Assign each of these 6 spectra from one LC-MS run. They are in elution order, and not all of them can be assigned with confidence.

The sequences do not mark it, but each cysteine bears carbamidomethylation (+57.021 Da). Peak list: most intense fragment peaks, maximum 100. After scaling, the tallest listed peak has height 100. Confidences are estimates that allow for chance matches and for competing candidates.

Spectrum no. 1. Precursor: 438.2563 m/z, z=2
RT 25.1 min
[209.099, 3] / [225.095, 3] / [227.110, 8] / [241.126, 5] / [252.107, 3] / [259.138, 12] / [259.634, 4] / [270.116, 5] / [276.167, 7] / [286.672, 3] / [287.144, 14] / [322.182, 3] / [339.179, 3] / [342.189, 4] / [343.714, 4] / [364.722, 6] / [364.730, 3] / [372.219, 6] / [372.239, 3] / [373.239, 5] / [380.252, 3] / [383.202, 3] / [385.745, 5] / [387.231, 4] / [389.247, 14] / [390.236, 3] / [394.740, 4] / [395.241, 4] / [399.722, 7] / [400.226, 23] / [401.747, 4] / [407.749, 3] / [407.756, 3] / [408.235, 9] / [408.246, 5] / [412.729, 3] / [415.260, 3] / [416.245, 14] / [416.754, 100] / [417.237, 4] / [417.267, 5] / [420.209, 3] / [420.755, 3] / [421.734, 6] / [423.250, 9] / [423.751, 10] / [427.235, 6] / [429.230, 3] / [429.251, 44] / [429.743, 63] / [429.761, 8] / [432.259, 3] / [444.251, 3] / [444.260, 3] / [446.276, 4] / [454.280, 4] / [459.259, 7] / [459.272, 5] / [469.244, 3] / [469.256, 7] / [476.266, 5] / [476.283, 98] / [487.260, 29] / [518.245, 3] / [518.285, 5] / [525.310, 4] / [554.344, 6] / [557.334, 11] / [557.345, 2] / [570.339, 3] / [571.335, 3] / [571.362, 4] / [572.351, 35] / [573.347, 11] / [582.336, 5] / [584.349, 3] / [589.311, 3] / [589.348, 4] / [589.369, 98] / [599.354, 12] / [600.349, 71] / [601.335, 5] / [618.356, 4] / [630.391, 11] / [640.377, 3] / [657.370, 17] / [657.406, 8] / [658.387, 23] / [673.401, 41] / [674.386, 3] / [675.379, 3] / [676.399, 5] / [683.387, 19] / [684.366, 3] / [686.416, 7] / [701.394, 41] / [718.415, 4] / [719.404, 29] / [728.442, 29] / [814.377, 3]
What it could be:
* [Carbamyl]-SRISITR 90%
Elemental formula: C35H66N14O12; Backbone bonds with an ion: 6 of 6; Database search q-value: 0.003
Peaks accounted for: 276.17 is y2 | 389.25 is y3 | 476.28 is y4 | 589.37 is y5 | 373.24 is y6++ | 287.14 is b2 | 400.23 is b3 | 487.26 is b4 | 600.35 is b5 | 701.39 is b6 | 259.14 is y2-NH3 | 372.22 is y3-NH3 | 459.26 is y4-NH3 | 571.36 is y5-H2O | 572.35 is y5-NH3 | 286.67 is y5-NH3++ | 728.44 is y6-NH3 | 364.72 is y6-NH3++ | 270.12 is b2-NH3 | 383.20 is b3-NH3 | 469.26 is b4-H2O | 582.34 is b5-H2O | 683.39 is b6-H2O | 684.37 is b6-NH3 | 342.19 is b6-H2O++ | 372.24 is a3 | 673.40 is a6 | 429.25 is prec-H2O++ | 429.74 is prec-NH3++

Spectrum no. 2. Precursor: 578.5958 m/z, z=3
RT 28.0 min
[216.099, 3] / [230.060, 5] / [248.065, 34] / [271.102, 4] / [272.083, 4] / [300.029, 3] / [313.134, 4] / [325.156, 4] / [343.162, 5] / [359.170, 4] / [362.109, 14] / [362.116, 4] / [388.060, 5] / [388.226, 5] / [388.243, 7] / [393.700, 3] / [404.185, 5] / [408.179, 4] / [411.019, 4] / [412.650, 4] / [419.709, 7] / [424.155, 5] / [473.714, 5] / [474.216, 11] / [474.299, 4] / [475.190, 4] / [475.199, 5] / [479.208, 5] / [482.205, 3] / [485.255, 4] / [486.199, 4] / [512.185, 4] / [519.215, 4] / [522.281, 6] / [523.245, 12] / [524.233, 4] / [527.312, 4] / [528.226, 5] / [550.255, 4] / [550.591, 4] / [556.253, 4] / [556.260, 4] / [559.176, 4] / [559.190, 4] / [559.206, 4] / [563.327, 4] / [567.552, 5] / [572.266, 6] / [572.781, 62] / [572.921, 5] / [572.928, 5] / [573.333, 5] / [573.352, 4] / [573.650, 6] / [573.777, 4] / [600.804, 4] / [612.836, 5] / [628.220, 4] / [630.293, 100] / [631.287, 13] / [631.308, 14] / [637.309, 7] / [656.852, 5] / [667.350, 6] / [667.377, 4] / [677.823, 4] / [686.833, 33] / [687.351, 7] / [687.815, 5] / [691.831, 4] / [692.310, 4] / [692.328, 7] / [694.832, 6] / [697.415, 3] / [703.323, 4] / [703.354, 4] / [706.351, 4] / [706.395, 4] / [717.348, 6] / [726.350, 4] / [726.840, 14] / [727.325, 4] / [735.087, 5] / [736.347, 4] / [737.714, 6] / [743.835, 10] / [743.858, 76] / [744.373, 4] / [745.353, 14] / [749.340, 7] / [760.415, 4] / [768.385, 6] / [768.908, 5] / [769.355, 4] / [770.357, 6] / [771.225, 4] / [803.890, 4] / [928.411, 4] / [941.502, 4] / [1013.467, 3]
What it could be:
* SCNIDVVCPEGDGRR 99%
Elemental formula: C67H112N24O26S2; Backbone bonds with an ion: 8 of 14; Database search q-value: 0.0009; From protein: Protease 1 (P15636)
Peaks accounted for: 388.24 is y3 | 393.70 is y7++ | 473.71 is y8++ | 523.25 is y9++ | 572.78 is y10++ | 630.29 is y11++ | 686.83 is y12++ | 743.86 is y13++ | 248.07 is b2 | 362.12 is b3 | 475.20 is b4 | 485.26 is y4-H2O | 768.39 is y7-H2O | 769.36 is y7-NH3 | 928.41 is y8-H2O | 677.82 is y12-H2O++ | 230.06 is b2-H2O | 770.36 is b7-H2O | 572.92 is prec-NH3+++ | 343.16 is NID internal | 486.20 is VCPE internal

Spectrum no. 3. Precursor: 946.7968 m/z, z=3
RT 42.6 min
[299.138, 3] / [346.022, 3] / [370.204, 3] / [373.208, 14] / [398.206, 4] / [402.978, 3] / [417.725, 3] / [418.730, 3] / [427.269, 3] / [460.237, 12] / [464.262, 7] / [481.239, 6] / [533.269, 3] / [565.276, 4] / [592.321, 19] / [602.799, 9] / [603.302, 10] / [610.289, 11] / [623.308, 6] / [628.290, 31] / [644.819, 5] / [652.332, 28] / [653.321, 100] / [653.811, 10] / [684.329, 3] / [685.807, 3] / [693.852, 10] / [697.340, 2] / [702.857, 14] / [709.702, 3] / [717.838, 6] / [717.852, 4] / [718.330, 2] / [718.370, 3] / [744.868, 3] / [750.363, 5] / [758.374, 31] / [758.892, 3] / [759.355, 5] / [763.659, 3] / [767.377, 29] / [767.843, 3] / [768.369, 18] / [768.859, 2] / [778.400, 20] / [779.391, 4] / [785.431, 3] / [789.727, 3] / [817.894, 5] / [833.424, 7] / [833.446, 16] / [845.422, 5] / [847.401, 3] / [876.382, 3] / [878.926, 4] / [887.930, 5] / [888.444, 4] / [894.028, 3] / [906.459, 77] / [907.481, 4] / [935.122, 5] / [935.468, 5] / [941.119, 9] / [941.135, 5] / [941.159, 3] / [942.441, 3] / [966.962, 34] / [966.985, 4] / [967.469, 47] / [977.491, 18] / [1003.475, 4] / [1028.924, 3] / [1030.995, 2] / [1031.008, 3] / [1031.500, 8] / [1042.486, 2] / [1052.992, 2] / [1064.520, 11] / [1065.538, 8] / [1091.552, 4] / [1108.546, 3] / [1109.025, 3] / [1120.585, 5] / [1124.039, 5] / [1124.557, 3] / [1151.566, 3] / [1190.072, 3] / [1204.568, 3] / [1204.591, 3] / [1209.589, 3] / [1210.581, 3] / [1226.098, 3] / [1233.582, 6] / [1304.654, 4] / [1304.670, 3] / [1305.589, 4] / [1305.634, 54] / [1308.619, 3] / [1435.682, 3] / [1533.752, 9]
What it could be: unassigned

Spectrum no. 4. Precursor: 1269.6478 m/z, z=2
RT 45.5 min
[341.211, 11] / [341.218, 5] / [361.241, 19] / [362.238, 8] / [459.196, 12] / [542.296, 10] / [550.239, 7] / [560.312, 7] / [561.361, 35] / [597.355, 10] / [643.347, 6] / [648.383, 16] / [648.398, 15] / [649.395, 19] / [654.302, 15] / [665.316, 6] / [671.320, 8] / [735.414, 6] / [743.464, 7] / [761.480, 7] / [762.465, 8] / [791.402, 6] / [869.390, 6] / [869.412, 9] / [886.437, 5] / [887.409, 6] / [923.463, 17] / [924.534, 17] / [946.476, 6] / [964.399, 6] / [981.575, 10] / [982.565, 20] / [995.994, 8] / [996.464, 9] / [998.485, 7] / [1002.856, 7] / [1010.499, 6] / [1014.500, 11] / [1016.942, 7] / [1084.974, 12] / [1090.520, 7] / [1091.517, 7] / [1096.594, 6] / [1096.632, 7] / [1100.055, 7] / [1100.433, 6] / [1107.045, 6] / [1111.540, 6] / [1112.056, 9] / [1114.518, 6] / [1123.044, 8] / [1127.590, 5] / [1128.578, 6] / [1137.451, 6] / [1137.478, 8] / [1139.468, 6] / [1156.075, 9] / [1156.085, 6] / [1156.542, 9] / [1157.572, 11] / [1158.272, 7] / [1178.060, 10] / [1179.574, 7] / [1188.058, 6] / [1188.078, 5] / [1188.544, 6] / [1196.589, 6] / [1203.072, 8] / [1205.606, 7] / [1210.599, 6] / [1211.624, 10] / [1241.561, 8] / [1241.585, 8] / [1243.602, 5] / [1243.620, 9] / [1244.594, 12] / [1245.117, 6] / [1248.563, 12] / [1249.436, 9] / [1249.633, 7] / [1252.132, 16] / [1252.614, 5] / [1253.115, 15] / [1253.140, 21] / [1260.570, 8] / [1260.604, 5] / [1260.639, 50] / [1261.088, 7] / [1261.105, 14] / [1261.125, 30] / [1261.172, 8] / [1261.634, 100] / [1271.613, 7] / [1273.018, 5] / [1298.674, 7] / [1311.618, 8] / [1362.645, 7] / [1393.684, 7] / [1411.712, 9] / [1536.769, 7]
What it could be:
* QVLSNENTQLNSNN[Deamidated]GYLSTVTIK 90%
Elemental formula: C107H176N30O41; Backbone bonds with an ion: 14 of 22; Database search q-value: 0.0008; From protein: Complement C3 (C3, Q2UVX4)
Peaks accounted for: 361.24 is y3 | 561.36 is y5 | 648.40 is y6 | 761.48 is y7 | 924.53 is y8 | 981.58 is y9 | 1096.59 is y10 | 1411.71 is y13 | 1156.08 is y21++ | 1205.61 is y22++ | 341.22 is b3 | 542.30 is b5 | 886.44 is b8 | 1014.50 is b9 | 1127.59 is b10 | 743.46 is y7-H2O | 1393.68 is y13-H2O | 1090.52 is y20-H2O++ | 1196.59 is y22-H2O++ | 654.30 is b6-NH3 | 869.39 is b8-NH3 | 996.46 is b9-H2O | 1311.62 is b12-NH3 | 1260.64 is prec-H2O++ | 1261.13 is prec-NH3++

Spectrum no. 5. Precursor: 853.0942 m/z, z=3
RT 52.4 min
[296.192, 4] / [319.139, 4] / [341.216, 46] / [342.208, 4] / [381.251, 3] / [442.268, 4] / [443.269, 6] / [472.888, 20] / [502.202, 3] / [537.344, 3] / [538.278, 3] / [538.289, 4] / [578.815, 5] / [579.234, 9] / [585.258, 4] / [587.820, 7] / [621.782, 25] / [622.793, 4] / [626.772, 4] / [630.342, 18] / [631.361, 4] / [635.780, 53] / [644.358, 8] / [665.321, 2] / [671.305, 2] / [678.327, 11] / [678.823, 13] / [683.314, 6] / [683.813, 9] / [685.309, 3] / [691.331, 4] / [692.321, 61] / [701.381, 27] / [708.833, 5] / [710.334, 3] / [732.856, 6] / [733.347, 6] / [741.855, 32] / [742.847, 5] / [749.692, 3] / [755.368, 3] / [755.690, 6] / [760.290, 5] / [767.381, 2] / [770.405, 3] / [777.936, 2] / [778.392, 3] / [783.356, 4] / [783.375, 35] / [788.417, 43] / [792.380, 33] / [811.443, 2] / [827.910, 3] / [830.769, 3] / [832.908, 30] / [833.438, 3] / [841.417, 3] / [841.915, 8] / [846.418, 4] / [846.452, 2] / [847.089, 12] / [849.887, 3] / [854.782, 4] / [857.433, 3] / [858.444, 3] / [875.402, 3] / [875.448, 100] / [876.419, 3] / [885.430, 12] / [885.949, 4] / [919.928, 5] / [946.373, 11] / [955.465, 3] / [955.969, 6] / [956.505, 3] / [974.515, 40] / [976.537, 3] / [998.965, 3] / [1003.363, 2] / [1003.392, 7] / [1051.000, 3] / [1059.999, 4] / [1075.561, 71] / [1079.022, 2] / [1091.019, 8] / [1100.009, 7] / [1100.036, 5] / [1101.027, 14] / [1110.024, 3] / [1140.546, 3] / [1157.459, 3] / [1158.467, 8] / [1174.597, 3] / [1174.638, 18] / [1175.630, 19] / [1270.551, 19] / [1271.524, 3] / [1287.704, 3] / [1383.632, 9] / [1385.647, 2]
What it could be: no reliable match

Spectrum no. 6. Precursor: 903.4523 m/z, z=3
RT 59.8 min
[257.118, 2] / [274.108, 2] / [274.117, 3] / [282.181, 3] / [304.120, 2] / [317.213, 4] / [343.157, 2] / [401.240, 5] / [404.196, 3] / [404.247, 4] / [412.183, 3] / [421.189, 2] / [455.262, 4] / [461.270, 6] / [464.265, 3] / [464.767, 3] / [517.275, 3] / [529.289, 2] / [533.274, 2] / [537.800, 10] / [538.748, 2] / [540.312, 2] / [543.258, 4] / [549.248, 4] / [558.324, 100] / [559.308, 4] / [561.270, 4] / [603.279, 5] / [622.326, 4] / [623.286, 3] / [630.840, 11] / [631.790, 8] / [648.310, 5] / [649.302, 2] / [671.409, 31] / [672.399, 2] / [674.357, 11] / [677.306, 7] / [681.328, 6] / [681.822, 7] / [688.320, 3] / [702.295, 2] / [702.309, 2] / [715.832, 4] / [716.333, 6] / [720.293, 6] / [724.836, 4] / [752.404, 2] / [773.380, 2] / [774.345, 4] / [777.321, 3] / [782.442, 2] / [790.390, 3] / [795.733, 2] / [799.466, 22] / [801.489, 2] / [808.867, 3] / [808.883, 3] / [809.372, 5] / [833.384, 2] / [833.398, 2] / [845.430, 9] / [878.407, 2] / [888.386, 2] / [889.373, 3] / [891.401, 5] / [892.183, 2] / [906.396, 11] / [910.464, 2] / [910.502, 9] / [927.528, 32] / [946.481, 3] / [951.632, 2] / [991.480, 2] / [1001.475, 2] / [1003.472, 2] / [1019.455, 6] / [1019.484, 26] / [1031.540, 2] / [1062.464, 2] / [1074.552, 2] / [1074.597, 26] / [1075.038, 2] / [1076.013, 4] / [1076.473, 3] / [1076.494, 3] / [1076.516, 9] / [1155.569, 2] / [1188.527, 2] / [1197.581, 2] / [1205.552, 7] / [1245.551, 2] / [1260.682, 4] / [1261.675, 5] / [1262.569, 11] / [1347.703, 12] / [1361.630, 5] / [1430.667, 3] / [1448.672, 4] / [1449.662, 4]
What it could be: unknown

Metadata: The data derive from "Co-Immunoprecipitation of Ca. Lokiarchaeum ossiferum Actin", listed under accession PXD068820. The sample comes from Candidatus Lokiarchaeum ossiferum. Sample details: material: formaldehyde-crosslinked cell lysate; treatment: IgG beads (control); extract: immunoprecipitation, on-bead digest. The proteins were cleaved with trypsin. MS/MS acquired on timsTOF HT.